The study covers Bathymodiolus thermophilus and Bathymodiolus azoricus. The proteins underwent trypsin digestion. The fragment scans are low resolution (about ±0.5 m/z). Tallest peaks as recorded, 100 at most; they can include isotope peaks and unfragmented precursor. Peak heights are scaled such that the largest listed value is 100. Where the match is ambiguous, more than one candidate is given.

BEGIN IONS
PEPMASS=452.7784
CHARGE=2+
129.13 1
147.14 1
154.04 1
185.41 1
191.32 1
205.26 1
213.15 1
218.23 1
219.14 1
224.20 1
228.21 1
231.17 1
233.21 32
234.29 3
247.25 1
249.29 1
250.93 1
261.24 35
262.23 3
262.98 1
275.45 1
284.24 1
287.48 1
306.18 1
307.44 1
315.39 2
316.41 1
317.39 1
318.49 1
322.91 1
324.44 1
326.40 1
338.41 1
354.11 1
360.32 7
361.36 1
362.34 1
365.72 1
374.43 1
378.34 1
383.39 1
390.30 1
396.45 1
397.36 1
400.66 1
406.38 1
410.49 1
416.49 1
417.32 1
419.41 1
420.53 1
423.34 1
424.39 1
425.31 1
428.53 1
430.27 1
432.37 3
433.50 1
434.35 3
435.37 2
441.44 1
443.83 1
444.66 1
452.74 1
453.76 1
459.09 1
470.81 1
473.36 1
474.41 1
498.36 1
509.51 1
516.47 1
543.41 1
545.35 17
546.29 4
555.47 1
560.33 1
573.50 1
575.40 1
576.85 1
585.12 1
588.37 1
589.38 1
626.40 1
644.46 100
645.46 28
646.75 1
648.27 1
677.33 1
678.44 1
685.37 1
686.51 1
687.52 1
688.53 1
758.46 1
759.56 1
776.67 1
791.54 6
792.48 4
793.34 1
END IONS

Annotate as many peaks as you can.
432.37 = y4; 545.35 = y5 +L; 644.46 = y6 +V; 791.54 = y7 +F; 261.24 = b2 +IF; 360.32 = b3 +V; 233.21 = a2; 361.36 = b3 iso1; 433.50 = y4 iso1; 546.29 = y5 iso1; 645.46 = y6 iso1

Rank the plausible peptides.
IFVLDVAK (0.99)